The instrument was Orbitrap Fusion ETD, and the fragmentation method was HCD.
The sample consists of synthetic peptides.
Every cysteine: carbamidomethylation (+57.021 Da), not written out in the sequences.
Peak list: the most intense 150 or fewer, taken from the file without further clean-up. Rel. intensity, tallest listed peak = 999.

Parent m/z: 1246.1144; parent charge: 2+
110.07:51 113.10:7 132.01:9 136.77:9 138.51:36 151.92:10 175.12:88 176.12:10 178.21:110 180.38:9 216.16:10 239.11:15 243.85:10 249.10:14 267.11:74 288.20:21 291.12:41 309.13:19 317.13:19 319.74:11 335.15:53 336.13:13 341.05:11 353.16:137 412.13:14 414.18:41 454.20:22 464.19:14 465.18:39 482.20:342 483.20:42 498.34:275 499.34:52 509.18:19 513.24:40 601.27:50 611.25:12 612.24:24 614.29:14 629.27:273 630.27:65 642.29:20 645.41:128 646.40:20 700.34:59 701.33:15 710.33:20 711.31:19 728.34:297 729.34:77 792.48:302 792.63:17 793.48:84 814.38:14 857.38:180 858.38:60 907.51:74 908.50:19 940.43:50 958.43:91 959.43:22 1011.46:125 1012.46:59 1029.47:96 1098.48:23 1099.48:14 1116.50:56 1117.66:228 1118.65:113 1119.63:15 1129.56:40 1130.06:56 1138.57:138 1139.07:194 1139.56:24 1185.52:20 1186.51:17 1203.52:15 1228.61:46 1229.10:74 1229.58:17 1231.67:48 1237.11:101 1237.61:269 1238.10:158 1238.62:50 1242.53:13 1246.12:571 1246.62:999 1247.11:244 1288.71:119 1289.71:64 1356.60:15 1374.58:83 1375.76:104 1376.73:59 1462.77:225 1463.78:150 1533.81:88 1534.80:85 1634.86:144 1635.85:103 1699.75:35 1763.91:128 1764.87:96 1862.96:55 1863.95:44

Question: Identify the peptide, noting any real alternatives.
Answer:
- NTHEFVETASSGNPLDFFPILR, probability 99%

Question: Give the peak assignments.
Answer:
* 110.07 = immonium H
* 175.12 = y1
* 176.12 = y1 isotope
* 239.11 = internal TH
* 249.10 = internal HE-H2O
* 267.11 = internal HE
* 288.20 = y2
* 335.15 = b3-H2O
* 336.13 = b3-NH3
* 353.16 = b3
* 414.18 = internal HEF
* 454.20 = a4
* 464.19 = b4-H2O
* 465.18 = b4-NH3
* 482.20 = b4
* 483.20 = b4 isotope
* 498.34 = y4
* 499.34 = y4 isotope
* 513.24 = internal HEFV
* 601.27 = a5
* 611.25 = b5-H2O
* 612.24 = b5-NH3
* 629.27 = b5
* 630.27 = b5 isotope
* 645.41 = y5
* 646.40 = y5 isotope
* 700.34 = a6
* 701.33 = a6 isotope
* 710.33 = b6-H2O
* 711.31 = b6-NH3
* 728.34 = b6
* 729.34 = b6 isotope
* 792.48 = y6
* 793.48 = y6 isotope
* 857.38 = b7
* 858.38 = b7 isotope
* 907.51 = y7
* 908.50 = y7 isotope
* 940.43 = b8-H2O
* 958.43 = b8
* 959.43 = b8 isotope
* 1011.46 = b9-H2O
* 1012.46 = b9-H2O isotope
* 1029.47 = b9
* 1098.48 = b10-H2O
* 1099.48 = b10-H2O isotope
* 1116.50 = b10
* 1117.66 = y9
* 1118.65 = y9 isotope
* 1129.56 = y20-H2O 2+
* 1130.06 = y20-H2O 2+ isotope
* 1138.57 = y20 2+
* 1139.07 = y20 2+ isotope
* 1139.56 = y20 2+ 2nd isotope
* 1185.52 = b11-H2O
* 1186.51 = b11-NH3
* 1203.52 = b11
* 1231.67 = y10
* 1237.11 = p-H2O 2+
* 1237.61 = p-NH3 2+
* 1238.10 = p-NH3 2+ isotope
* 1238.62 = p-NH3 2+ 2nd isotope
* 1242.53 = b12-H2O
* 1246.12 = p 2+
* 1246.62 = p 2+ isotope
* 1247.11 = p 2+ 2nd isotope
* 1288.71 = y11
* 1289.71 = y11 isotope
* 1356.60 = b13-H2O
* 1374.58 = b13
* 1462.77 = y13
* 1463.78 = y13 isotope
* 1533.81 = y14
* 1534.80 = y14 isotope
* 1634.86 = y15
* 1635.85 = y15 isotope
* 1699.75 = b16
* 1763.91 = y16
* 1862.96 = y17
* 1863.95 = y17 isotope

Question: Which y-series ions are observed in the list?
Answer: y1, y2, y4, y5, y6, y7, y9, y10, y11, y13, y14, y15, y16, y17 and y20.

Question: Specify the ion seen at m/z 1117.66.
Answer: That peak, m/z 1117.66, is y9: the last 9 residues (PLDFFPILR), charge 1+.